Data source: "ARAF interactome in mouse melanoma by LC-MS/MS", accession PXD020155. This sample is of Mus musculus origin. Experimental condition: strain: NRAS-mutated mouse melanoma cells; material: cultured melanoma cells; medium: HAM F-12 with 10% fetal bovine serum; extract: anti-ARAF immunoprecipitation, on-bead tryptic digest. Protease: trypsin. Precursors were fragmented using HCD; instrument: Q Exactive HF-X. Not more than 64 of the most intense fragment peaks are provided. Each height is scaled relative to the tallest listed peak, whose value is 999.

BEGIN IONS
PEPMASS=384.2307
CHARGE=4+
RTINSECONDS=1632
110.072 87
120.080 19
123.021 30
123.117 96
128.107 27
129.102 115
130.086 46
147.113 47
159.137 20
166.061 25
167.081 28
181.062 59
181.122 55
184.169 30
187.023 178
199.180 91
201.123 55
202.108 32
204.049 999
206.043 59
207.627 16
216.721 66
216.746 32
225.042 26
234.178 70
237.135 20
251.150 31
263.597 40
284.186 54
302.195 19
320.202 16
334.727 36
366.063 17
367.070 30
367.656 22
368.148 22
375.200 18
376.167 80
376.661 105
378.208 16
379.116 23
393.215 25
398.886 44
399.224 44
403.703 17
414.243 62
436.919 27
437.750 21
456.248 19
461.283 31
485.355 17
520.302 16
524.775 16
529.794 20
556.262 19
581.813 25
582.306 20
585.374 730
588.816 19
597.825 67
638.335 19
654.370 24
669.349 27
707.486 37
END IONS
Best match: LIIHFRDIHNKK (90%)
Mods: none | Calculated mass: 1532.8940 Da | Mass error: -0.2 ppm | Intensity explained: 15% | Bond coverage: 4 of 11 | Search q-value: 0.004 | Species: Mus musculus | Observed mass: 1532.894 Da
Fragment ions: 147.113 [y1], 320.202 [y5 2+], 597.825 [y9 2+], 398.886 [y9 3+], 654.370 [y10 2+], 129.102 [y1-H2O], 130.086 [y1-NH3], 520.302 [y8-H2O 2+], 588.816 [y9-H2O 2+], 199.180 [a2], 110.072 [imm. H], 120.080 [imm. F], 399.224 [y9 3+ 13C]